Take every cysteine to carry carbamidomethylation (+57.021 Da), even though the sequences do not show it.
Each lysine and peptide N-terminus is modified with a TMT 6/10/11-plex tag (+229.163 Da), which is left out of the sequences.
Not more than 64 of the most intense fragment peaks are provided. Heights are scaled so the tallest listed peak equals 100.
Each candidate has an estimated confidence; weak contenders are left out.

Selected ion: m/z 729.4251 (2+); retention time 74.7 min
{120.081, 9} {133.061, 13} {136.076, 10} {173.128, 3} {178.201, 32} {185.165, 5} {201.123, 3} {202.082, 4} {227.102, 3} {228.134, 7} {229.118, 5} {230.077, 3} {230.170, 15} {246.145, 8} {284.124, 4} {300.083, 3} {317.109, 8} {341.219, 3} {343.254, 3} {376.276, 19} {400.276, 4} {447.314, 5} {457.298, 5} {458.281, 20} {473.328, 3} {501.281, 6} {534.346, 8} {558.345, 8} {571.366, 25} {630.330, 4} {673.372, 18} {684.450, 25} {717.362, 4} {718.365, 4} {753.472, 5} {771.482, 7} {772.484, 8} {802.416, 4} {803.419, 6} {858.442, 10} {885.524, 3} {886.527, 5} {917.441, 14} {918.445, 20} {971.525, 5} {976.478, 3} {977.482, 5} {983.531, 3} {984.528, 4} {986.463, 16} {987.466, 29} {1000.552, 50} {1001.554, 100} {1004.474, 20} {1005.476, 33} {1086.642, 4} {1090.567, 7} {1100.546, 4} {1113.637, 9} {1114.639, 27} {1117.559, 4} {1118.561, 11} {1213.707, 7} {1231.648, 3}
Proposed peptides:
1. LDILSNDLVIN [99%]
Share of listed intensity explained: 28%; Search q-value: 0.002; Observed mass: 1456.836 Da; Specificity: one end was not made by the enzyme
Peak assignments: 133.061 is y1 | 246.145 is y2 | 343.254 is b1 | 458.281 is b2 | 571.366 is b3 | 684.450 is b4 | 771.482 is b5 | 885.524 is b6 | 1000.552 is b7 | 1113.637 is b8 | 228.134 is y2-H2O | 229.118 is y2-NH3 | 753.472 is b5-H2O | 983.531 is b7-NH3 | 317.109 is internal SND | 230.170 is whole tag

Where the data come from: Sample origin: Mus musculus. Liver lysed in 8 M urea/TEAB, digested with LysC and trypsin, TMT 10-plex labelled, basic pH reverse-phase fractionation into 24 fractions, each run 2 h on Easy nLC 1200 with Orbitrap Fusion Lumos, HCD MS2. Experimental condition: run type: fraction series; material: liver; genotype: Hlcs floxed; time: 24 h fasted; tmt mix: eGFP-injected control and iCre-injected Hlcs liver knockout; fraction: 6. The digest was prepared with trypsin. Spectra from Orbitrap Fusion Lumos, fragmentation method HCD.